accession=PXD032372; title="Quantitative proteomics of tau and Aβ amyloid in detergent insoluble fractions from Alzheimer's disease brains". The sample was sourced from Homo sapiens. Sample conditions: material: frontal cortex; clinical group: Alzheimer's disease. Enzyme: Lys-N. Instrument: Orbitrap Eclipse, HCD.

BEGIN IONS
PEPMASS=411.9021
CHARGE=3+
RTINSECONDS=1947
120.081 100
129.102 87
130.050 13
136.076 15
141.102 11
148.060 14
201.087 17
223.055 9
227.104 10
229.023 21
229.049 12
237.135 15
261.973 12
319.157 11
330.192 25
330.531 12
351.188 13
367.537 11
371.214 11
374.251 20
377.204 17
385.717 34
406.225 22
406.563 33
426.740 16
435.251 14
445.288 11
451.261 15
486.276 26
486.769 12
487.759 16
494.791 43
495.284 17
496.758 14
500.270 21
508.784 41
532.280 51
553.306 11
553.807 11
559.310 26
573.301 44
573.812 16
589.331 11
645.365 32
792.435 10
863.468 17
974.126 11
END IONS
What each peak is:
319.157 y3 +KGD
532.280 y5 +GR
645.365 y6 +L
792.435 y7 +F
863.468 y8 +A
496.758 y9^2 +E
553.306 y10^2 +L
589.331 b5
487.759 y9-H2O^2
371.214 b7-H2O^2
406.225 parent-NH3^3
120.081 immonium F
553.807 y10^2+i
Leading candidate: KLEAFLGRKGD (confident)
Mods: none; Chemical formula: C55H92N16O16; Theoretical neutral mass: 1232.6877 Da; Intensity explained: 31%; Backbone bonds with an ion: 7 of 10; Taxon: Homo sapiens; Observed mass: 1232.684 Da; Residues whose order the peaks leave open: G7-R8, K9-D11